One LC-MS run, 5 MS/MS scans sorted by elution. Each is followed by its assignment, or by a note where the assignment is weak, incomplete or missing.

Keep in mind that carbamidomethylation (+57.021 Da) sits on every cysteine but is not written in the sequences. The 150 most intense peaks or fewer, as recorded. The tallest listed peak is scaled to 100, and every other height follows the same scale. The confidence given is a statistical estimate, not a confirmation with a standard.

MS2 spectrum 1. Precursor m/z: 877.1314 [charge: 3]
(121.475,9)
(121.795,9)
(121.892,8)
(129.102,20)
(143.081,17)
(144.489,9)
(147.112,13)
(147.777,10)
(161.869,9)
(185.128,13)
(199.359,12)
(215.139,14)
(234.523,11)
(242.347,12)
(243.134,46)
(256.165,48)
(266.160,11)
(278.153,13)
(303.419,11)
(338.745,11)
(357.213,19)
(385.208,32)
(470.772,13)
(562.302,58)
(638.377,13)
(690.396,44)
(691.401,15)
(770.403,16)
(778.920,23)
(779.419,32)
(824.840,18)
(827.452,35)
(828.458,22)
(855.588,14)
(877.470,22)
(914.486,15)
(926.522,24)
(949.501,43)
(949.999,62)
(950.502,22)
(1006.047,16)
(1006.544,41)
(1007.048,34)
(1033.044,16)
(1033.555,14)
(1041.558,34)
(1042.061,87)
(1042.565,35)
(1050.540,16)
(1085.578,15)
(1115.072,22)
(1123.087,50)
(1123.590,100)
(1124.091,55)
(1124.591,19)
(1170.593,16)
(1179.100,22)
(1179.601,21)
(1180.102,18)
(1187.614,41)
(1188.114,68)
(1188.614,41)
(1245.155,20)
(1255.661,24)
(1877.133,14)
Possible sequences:
* AAIEYAIANDRDSVTLVHKGNIMK (very high)
Mods: none
Elemental formula: C114H189N33O36S
Interpreted peaks: 129.102 (y1-H2O), 143.081 (b2), 147.112 (y1), 256.165 (b3), 278.153 (y2), 357.213 (a4), 385.208 (b4), 562.302 (y5), 690.396 (y6), 691.401 (y6 M+1), 827.452 (y7), 828.458 (y7 M+1), 926.522 (y8), 949.501 (y17^2), 949.999 (y17^2 M+1), 950.502 (y17^2 M+2), 1006.047 (y18^2), 1033.044 (y19-NH3^2), 1041.558 (y19^2), 1123.087 (y20^2), 1123.590 (y20^2 M+1), 1124.091 (y20^2 M+2), 1124.591 (y20^2 M+3), 1170.593 (b11-H2O), 1179.100 (y21-NH3^2), 1179.601 (y21-NH3^2 M+1), 1180.102 (y21-NH3^2 M+2), 1187.614 (y21^2), 1188.114 (y21^2 M+1), 1188.614 (y21^2 M+2)

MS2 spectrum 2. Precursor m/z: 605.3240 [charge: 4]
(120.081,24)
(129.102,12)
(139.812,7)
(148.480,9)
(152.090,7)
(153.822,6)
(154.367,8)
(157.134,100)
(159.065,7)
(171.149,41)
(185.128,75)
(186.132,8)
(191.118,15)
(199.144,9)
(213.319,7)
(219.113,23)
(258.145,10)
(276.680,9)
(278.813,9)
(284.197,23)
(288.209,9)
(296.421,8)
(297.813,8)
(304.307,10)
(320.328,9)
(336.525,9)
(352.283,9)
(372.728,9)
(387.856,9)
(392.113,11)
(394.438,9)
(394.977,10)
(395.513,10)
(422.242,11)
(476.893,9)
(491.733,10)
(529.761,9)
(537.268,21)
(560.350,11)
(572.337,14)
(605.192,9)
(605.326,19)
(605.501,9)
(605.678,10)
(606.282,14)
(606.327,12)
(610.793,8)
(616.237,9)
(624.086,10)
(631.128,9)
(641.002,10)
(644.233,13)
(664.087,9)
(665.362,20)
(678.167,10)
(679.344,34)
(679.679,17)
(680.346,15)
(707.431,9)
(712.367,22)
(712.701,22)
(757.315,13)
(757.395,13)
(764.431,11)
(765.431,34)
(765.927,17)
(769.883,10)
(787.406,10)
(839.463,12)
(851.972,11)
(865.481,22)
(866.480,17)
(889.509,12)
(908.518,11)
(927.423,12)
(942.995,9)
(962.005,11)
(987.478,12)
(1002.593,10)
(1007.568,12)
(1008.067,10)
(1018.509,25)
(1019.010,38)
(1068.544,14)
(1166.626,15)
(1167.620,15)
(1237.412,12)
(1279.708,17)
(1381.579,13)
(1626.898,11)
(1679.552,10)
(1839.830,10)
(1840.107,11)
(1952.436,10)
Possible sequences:
* ALVVDDEFHLIGMITVKDFQK (very high)
Mods: none
Elemental formula: C111H176N26O32S
Interpreted peaks: 120.081 (imm. F), 129.102 (y1-H2O), 157.134 (a2), 171.149 (VV-CO internal), 185.128 (b2), 186.132 (b2 M+1), 199.144 (VV internal), 258.145 (y2-NH3), 284.197 (b3), 422.242 (y3), 537.268 (y4), 605.326 (precursor^4), 641.002 (y16^3), 665.362 (y5), 679.344 (y17^3), 679.679 (y17^3 M+1), 712.367 (y18^3), 712.701 (y18^3 M+1), 764.431 (y6), 765.431 (y13^2), 765.927 (y13^2 M+1), 865.481 (y7), 866.480 (y7 M+1), 1018.509 (y17^2), 1019.010 (y17^2 M+1), 1166.626 (y10), 1167.620 (y10 M+1), 1279.708 (y11)

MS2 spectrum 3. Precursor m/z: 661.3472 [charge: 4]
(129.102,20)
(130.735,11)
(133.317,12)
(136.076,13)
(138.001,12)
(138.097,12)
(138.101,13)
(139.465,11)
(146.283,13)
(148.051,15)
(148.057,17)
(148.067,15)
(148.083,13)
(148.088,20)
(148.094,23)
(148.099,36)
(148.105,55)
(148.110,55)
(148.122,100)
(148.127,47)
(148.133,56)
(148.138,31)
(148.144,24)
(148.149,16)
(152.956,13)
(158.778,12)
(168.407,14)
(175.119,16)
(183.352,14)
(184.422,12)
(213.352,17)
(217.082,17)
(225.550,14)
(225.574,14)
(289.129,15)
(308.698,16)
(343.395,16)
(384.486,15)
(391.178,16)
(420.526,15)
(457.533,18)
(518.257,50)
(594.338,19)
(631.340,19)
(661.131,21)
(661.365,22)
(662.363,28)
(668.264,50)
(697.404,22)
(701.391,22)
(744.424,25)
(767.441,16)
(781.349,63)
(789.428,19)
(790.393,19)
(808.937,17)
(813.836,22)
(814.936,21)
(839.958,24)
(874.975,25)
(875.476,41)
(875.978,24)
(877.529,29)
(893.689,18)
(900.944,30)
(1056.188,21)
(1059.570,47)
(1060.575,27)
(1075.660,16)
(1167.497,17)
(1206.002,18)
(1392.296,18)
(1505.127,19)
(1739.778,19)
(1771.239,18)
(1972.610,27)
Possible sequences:
* NHETGELLATFELKTDVLIDEVR (high)
Mods: none
Elemental formula: C116H188N30O40
Interpreted peaks: 175.119 (y1), 391.178 (b7^2), 518.257 (y4), 594.338 (y10^2), 631.340 (y5), 668.264 (b6), 744.424 (y6), 781.349 (b7), 790.393 (b21^3), 874.975 (y15^2), 875.476 (y15^2 M+1), 875.978 (y15^2 M+2), 1059.570 (y9), 1060.575 (y9 M+1)

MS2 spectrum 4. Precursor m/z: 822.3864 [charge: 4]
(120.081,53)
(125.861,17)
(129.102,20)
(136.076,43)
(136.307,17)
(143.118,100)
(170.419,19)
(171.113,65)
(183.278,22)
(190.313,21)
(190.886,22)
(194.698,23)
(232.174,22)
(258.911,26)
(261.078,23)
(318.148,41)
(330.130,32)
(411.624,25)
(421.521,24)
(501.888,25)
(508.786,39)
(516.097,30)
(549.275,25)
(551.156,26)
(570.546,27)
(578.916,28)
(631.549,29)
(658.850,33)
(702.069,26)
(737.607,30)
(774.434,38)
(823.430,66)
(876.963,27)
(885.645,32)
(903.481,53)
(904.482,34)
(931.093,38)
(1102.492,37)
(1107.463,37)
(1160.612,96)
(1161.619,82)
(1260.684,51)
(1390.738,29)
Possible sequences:
* GIM(ox)EGEYDHLPEQAFYMVGSIEEAVEKAK (high)
Mods: oxidation on M3
Elemental formula: C145H220N34O49S2
Interpreted peaks: 120.081 (imm. F), 129.102 (y1-H2O), 136.076 (imm. Y), 143.118 (a2), 171.113 (b2), 318.148 (b3), 330.130 (EEA internal), 508.786 (y9^2), 774.434 (y7), 903.481 (y8), 904.482 (y8 M+1), 1160.612 (y11), 1161.619 (y11 M+1), 1390.738 (y13)

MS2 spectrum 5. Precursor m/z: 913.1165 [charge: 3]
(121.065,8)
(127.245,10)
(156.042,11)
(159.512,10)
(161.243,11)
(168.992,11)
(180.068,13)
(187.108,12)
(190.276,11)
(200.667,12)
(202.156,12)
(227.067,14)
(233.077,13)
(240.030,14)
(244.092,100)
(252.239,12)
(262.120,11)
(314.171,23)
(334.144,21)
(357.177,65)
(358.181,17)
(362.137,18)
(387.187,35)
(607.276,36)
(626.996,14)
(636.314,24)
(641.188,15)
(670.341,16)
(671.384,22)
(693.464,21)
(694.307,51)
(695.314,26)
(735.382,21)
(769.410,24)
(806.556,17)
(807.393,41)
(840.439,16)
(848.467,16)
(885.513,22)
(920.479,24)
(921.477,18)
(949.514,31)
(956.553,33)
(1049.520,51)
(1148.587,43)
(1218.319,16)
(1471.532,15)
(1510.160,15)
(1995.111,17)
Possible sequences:
* DQIIEAVAAMSVM(ox)DVVELISAMEEK (low)
* DQIIEAVAAM(ox)SVMDVVELISAMEEK (low)
Interpreted peaks (best match): 187.108 (SV internal), 227.067 (b2-NH3), 244.092 (b2), 314.171 (IEA internal), 334.144 (SVM(ox) internal), 357.177 (b3), 358.181 (b3 M+1), 362.137 (VM(ox)D internal), 387.187 (y3-H2O), 607.276 (y5), 670.341 (b6), 694.307 (y6), 695.314 (y6 M+1), 769.410 (b7), 807.393 (y7), 840.439 (b8), 920.479 (y8), 921.477 (y8 M+1), 1049.520 (y9), 1148.587 (y10)

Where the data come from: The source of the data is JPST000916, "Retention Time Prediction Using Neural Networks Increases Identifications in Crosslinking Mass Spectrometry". The biological material was derived from Escherichia coli. E. coli K-12 lysate SEC-fractionated, crosslinked with DSS, pooled, reduced/alkylated, LysC/trypsin digested, SCX and hSAX fractionated; nano-RP C18 50 cm LC, Q Exactive HF (or Fusion Lumos), top10 stepped-HCD, precursors z=3-6. The sample: material: Fanconi anaemia monoubiquitin ligase complex; extract: SCX fractionation; fraction: SCX 25 to 28. The digesting enzyme was trypsin.